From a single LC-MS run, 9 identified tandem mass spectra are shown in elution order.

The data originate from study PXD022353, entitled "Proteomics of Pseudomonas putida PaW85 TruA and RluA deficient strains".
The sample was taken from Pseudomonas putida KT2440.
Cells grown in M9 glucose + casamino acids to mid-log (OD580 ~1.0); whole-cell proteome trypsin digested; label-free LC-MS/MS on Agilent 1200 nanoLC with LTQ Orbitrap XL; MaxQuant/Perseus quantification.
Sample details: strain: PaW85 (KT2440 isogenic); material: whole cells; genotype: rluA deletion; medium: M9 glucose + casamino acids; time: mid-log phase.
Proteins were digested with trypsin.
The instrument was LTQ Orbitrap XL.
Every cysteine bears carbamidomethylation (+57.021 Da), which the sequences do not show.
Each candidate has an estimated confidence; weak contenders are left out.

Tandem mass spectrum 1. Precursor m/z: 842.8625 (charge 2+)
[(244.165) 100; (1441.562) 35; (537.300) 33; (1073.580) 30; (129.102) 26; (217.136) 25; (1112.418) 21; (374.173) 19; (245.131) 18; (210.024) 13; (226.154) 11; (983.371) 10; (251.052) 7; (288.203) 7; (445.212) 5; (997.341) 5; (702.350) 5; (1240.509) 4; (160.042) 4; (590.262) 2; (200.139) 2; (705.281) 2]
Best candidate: MLEAKEYDDACDPK (0.99)
Mods: only the fixed ones
Elemental formula: C70H109N17O27S2
What each peak is:
244.165,y2
1441.562,b12
129.102,y1-18
217.136,a2
1112.418,y9
374.173,b3
245.131,b2
226.154,y2-18
983.371,y8
445.212,b4
702.350,b6
1240.509,y10
590.262,y5
200.139,internal AK
705.281,y6

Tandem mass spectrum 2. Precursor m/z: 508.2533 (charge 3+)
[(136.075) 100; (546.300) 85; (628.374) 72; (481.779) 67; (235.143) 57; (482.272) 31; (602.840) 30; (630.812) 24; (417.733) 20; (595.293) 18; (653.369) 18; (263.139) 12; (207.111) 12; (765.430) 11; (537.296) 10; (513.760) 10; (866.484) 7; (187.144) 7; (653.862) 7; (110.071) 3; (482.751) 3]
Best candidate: VYAYCTHPVLSGR (0.99)
Mods: only the fixed ones
Elemental formula: C68H103N19O19S
What each peak is:
136.075,immonium Y
628.374,y6
235.143,a2
630.812,y11^2
595.293,y10^2
263.139,b2
765.430,y7
513.760,y9^2
866.484,y8
110.071,immonium H

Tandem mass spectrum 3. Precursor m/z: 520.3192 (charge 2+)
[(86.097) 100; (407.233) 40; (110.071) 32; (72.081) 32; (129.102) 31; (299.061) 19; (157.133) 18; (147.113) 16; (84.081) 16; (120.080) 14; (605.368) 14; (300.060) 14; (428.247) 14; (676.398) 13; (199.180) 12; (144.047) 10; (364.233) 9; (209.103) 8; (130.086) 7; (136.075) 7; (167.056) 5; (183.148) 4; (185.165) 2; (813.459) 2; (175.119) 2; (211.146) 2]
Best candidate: LLHAPFTLK (0.99)
Mods: none
Elemental formula: C51H82N12O11
What each peak is:
86.097,immonium L/I
407.233,y7^2
110.071,immonium H
129.102,y1-18
147.113,y1
84.081,immonium K-17
120.080,immonium F
605.368,y5
676.398,y6
199.180,a2
364.233,b3
209.103,internal HA
130.086,y1-17
813.459,y7

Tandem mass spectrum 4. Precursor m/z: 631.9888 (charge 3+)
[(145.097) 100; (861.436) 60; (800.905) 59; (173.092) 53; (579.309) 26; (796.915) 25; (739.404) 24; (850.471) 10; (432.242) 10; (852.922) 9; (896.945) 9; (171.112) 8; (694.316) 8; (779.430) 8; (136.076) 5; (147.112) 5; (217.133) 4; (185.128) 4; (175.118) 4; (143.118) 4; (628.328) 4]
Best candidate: TAEDERTLQASIFGVEK (0.99)
Mods: none
Elemental formula: C81H132N22O30
What each peak is:
145.097,a2
861.436,y15^2
800.905,b15-18^2
173.092,b2
579.309,y5
796.915,y14^2
739.404,y13^2
850.471,y8
432.242,y4
852.922,y15-17^2
896.945,y16^2
779.430,y7
147.112,y1

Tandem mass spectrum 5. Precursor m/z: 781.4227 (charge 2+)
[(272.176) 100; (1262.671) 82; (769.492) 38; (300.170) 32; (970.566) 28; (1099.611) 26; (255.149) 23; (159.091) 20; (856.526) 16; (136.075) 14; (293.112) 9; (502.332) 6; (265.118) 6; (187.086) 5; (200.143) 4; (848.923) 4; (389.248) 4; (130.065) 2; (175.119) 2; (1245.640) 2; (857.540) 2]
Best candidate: WIYENSPAVLTLR (0.99)
Mods: none
Elemental formula: C73H112N18O20
What each peak is:
272.176,a2
1262.671,y11
769.492,y7
300.170,b2
970.566,y9
1099.611,y10
159.091,immonium W
856.526,y8
136.075,immonium Y
293.112,internal YE
502.332,y4
265.118,internal YE-28
389.248,y3
175.119,y1
1245.640,y11-17

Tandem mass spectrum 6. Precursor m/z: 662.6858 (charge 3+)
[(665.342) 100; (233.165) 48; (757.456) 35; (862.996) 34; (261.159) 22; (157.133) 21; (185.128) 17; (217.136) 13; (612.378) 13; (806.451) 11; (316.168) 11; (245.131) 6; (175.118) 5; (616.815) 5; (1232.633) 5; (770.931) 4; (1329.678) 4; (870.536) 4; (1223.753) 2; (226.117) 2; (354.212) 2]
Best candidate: AIMLIDPPFEQADELKR (0.90)
Mods: none
Elemental formula: C89H144N22O27S
What each peak is:
665.342,y11^2
157.133,a2
185.128,b2
217.136,internal IM-28
316.168,b3
245.131,internal IM
175.118,y1
616.815,y10^2
1232.633,y10
1329.678,y11

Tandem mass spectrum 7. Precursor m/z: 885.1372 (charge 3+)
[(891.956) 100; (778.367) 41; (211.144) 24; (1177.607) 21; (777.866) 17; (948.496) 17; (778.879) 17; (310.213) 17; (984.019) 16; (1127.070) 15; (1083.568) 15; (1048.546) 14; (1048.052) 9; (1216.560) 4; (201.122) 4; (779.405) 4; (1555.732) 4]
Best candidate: VTVTSAQAIPEAWTPGSAAEELLRR (0.90)
Mods: none
Elemental formula: C116H189N33O38
What each peak is:
891.956,y16^2
211.144,internal IP
1177.607,y22^2
948.496,y17^2
984.019,y18^2
1127.070,y21^2
1083.568,y20^2
1048.546,y19^2 13C
1048.052,y19^2
201.122,b2

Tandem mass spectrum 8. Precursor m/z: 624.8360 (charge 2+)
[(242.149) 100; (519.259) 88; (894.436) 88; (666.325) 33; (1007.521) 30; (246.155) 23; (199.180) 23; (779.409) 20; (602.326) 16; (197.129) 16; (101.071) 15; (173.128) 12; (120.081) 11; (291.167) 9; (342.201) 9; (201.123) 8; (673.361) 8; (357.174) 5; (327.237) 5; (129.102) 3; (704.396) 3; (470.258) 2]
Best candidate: GALIDLFPMGSK (0.99)
Mods: none
Elemental formula: C57H93N13O16S
What each peak is:
242.149,b3
519.259,y5
894.436,y8
666.325,y6
1007.521,y9
779.409,y7
101.071,a2
120.081,immonium F
291.167,y3
342.201,internal LID
129.102,y1-18
470.258,b5

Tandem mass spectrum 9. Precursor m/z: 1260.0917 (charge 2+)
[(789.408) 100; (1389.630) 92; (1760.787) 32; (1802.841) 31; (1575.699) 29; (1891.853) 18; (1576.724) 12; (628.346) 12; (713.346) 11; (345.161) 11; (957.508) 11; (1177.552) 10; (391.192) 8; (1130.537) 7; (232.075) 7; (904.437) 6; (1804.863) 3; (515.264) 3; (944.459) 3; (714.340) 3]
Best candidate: ACLLGLMGQWPDCIDPSTIESR (0.99)
Mods: only the fixed ones
Elemental formula: C107H171N29O35S3
What each peak is:
789.408,y7
1389.630,y12
1760.787,y15
1575.699,y13
628.346,b6
345.161,b3
1177.552,y10
391.192,y3
1130.537,b10
232.075,b2
904.437,y8
515.264,b5
944.459,b9